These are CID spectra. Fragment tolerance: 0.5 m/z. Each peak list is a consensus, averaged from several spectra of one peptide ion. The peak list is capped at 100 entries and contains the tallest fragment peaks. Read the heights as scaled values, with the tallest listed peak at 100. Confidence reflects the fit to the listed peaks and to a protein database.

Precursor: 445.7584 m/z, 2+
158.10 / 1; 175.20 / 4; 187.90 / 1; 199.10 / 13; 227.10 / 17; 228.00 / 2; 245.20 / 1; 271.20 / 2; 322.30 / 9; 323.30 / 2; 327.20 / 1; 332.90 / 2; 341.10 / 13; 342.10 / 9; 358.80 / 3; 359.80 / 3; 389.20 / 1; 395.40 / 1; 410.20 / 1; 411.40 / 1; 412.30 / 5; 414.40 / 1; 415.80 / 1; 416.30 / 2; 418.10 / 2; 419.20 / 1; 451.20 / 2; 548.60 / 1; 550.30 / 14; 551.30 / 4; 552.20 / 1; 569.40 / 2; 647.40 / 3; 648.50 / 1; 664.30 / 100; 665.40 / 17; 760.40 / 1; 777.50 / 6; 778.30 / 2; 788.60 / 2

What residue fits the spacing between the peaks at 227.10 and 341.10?
The gap equals 114.00 and corresponds to asparagine (N), which has a residue mass of 114.04.

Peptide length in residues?
It contains 7 residues.

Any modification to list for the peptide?
No, none.

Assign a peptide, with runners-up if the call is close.
ILNVEFR
Chance of being right: 99%

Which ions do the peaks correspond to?
175.20 = y1, 199.10 = a2, 227.10 = b2, 322.30 = y2, 341.10 = b3, 412.30 = a4, 550.30 = y4, 569.40 = b5, 647.40 = y5-NH3, 648.50 = y5-NH3 iso1, 664.30 = y5, 665.40 = y5 iso1, 777.50 = y6